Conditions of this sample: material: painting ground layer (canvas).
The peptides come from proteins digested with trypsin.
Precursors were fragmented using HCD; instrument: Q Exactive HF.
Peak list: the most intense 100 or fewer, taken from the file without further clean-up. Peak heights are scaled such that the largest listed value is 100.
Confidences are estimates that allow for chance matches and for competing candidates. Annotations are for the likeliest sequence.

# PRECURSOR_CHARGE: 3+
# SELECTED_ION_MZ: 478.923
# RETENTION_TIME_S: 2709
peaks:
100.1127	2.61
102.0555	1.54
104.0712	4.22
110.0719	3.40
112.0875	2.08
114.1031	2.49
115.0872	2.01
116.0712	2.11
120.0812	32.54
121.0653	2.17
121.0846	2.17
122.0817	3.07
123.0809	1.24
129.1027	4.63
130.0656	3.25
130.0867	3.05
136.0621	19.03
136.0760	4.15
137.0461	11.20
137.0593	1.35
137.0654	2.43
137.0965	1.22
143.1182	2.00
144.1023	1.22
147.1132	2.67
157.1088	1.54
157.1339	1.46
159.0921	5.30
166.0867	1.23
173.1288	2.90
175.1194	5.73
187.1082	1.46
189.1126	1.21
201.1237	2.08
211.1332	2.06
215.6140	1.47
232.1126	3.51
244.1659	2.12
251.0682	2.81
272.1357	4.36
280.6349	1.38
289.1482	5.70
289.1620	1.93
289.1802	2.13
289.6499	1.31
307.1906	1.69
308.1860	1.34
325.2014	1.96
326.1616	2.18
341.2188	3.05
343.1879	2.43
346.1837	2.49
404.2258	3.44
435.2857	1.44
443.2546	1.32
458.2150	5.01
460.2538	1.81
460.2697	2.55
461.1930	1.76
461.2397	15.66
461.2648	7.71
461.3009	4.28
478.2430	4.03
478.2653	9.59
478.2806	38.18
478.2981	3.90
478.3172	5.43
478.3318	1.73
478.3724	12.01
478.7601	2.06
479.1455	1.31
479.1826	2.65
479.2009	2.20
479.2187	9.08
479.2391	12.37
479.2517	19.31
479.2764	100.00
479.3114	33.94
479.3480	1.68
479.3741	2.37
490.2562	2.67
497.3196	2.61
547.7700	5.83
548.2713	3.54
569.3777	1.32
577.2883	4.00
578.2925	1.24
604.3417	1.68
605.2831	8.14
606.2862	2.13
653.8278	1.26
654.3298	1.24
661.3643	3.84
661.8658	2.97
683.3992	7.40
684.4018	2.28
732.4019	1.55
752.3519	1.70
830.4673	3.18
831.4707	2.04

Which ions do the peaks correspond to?
y1 +K 147.1132; y2 +P 244.1659; y3 +P 341.2188; y4 +R 497.3196; y5 +W 683.3992; y6 +F 830.4673; b2 +RD 272.1357; b3 +W 458.2150; b4 +F 605.2831; b5 +F 752.3519; b7^2 +WR 547.7700; y1-18 129.1027; y1-17 130.0867; y4-18 479.3114; a4 577.2883; int FWR 490.2562; immonium R-17 112.0875; immonium F 120.0812; immonium W 159.0921; immonium F+i 121.0846; b7^2+i 548.2713; a4+i 578.2925; b4+i 606.2862; y5+i 684.4018; y6+i 831.4707

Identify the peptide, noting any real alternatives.
- RDWFFWRPPK: firm

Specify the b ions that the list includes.
b2, b3, b4, b5 and b7.

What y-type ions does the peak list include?
y1, y2, y3, y4, y5 and y6.

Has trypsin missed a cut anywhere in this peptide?
Missed cleavage count: 1; located after R1.

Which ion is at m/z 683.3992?
The ion at m/z 683.3992 is y5, corresponding to the last 5 residues (WRPPK), charge 1+.